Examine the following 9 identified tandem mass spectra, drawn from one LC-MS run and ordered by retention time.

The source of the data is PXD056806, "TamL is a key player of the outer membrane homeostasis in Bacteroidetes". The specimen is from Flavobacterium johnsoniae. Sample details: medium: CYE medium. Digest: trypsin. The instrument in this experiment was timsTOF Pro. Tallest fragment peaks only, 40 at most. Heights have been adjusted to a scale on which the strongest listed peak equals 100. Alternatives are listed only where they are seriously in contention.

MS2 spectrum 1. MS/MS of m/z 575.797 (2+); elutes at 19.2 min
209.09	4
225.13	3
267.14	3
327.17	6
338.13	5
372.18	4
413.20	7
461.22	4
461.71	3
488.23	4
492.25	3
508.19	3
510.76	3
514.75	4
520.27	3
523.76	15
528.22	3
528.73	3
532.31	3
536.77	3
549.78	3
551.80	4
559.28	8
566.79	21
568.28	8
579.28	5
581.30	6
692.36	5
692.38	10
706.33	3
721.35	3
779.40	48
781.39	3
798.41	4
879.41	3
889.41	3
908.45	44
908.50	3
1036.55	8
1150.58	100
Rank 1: NKESLEQFR
P(correct): 0.99
Lower-ranked matches: nothing close
Chemical formula: C49H79N15O17 | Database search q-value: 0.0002 | Taxon: Flavobacterium johnsoniae
Peaks accounted for:
y4: 579.28
y5: 692.38
y6: 779.40
y7: 908.45
y8: 1036.55
b3: 372.18
b2-H2O: 225.13
parent-H2O^2: 566.79
parent: 1150.58

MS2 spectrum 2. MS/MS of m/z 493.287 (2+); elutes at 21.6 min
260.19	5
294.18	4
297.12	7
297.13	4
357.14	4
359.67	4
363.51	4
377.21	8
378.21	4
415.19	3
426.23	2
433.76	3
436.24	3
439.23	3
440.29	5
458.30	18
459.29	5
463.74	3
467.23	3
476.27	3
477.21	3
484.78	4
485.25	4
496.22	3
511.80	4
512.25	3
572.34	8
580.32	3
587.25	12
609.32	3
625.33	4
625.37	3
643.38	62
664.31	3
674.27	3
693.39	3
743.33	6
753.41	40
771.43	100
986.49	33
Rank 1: TIQANPTLK
P(correct): 0.99
Lower-ranked matches: nothing close
Chemical formula: C43H76N12O14 | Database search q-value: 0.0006
Peaks accounted for:
y2: 260.19
y4: 458.30
y5: 572.34
y6: 643.38
y7: 771.43
b6: 625.33
y4-H2O: 440.29
y6-H2O: 625.37
y7-H2O^2: 377.21
y8-H2O^2: 433.76

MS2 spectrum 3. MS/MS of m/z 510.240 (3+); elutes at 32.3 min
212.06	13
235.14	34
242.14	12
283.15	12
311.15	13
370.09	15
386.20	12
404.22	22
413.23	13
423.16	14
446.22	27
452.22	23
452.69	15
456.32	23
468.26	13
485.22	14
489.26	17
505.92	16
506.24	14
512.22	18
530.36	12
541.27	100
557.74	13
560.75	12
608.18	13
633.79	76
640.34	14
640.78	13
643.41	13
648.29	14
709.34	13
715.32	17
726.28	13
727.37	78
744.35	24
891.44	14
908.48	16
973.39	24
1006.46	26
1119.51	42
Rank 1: VYFNDYSVHQEK
P(correct): 0.99
Lower-ranked matches: nothing close
Chemical formula: C70H97N17O22 | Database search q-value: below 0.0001 | Taxon: Flavobacterium johnsoniae
Peaks accounted for:
y3: 404.22
y4: 541.27
y5: 640.34
y6: 727.37
y9: 1119.51
y10^2: 633.79
y11^2: 715.32
y3-H2O: 386.20
b4-H2O: 506.24
a2: 235.14

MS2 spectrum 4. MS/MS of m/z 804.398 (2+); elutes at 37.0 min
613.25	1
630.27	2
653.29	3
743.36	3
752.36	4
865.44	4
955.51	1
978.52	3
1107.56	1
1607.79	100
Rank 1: KDADAEIIVGGNYDK
P(correct): 0.90
Lower-ranked matches: nothing close
Chemical formula: C69H110N18O26 | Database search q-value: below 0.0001
Peaks accounted for:
y6: 653.29
y7: 752.36
y8: 865.44
y9: 978.52
y10: 1107.56
b6: 630.27
b7: 743.36
b9: 955.51
b6-NH3: 613.25
parent: 1607.79

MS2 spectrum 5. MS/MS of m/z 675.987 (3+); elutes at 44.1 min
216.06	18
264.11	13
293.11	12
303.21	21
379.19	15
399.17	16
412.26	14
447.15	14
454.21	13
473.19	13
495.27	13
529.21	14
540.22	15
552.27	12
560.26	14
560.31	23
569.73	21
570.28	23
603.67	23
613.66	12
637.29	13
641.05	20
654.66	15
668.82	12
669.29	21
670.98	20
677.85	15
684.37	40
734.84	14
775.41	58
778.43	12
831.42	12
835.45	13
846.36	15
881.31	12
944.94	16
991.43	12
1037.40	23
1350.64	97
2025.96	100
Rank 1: HFQFESNM[Oxidation]TLSGAAADKR
P(correct): 0.90
Lower-ranked matches: nothing close
Chemical formula: C86H132N26O29S | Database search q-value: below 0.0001
Peaks accounted for:
y2: 303.21
y5: 560.31
y8: 775.41
y10^2: 495.27
y17^2: 944.94
b4: 560.26
b8: 1037.40
b9^2: 569.73
parent-CH4SO^3: 654.66

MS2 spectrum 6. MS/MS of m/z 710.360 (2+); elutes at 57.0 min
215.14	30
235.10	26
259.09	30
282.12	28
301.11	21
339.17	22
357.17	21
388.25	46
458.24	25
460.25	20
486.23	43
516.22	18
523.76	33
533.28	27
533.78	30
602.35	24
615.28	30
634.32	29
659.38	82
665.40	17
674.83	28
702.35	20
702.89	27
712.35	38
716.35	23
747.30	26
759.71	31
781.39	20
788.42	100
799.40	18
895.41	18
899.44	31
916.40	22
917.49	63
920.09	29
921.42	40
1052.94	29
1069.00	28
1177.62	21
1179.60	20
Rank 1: ELNFQEGDVAGIK
P(correct): 0.90
Lower-ranked matches: nothing close
Chemical formula: C62H98N16O22 | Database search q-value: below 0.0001
Peaks accounted for:
y4: 388.25
y6: 602.35
y7: 659.38
y8: 788.42
b3: 357.17
y9-NH3: 899.44
y10-NH3^2: 523.76
b3-H2O: 339.17
b4-H2O: 486.23
b5-NH3: 615.28
a2: 215.14

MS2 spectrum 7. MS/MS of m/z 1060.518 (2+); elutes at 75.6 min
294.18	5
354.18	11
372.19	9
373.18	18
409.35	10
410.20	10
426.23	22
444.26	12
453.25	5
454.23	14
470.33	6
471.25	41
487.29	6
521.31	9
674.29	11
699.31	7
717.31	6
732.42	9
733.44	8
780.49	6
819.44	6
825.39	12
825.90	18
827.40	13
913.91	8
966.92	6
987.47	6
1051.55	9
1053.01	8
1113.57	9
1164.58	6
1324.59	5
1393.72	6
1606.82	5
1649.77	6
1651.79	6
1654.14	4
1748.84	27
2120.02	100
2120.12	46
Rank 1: GTVNVPC[Carbamidomethyl]DLTSEDFDLPLK
P(correct): 0.90
Lower-ranked matches: nothing close
Chemical formula: C92H146N22O33S | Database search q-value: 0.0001 | Taxon: Flavobacterium johnsoniae
Peaks accounted for:
y4: 470.33
y6: 732.42
y10: 1164.58
y14: 1649.77
y14^2: 825.39
y15: 1748.84
b4: 372.19
b5: 471.25
b4-H2O: 354.18
b5-H2O: 453.25
b5-NH3: 454.23
parent: 2120.02
y14^2 13C: 825.90

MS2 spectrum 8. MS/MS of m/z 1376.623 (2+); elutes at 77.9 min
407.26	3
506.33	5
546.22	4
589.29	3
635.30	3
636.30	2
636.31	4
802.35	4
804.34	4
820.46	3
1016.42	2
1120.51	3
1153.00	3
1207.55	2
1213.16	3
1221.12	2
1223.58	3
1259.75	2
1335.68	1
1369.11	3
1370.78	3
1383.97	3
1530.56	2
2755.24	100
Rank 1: SLTFGEEGPTTMMFC[Carbamidomethyl]EGGGEQVFLK
P(correct): 0.90
Lower-ranked matches: nothing close
Chemical formula: C120H182N28O40S3 | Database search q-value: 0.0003 | Taxon: Flavobacterium johnsoniae
Peaks accounted for:
y3: 407.26
y4: 506.33
y7: 820.46
y11: 1223.58
b6: 635.30
b11: 1120.51

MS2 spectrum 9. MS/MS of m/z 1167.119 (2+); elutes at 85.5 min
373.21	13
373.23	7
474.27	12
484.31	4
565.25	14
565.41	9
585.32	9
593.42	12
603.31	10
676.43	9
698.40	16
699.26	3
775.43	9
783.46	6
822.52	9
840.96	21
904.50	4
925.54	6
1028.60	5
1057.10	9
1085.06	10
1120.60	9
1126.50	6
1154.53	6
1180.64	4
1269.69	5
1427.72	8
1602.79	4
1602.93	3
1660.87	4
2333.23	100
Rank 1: IPVIVATQMMETMITSLTPTR
P(correct): 0.90
Lower-ranked matches: nothing close
Chemical formula: C101H177N25O31S3 | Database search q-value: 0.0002
Peaks accounted for:
y3: 373.23
y4: 474.27
y7: 775.43
y10: 1120.60
b6: 593.42
b8: 822.52
b7-H2O: 676.43
b13-H2O: 1427.72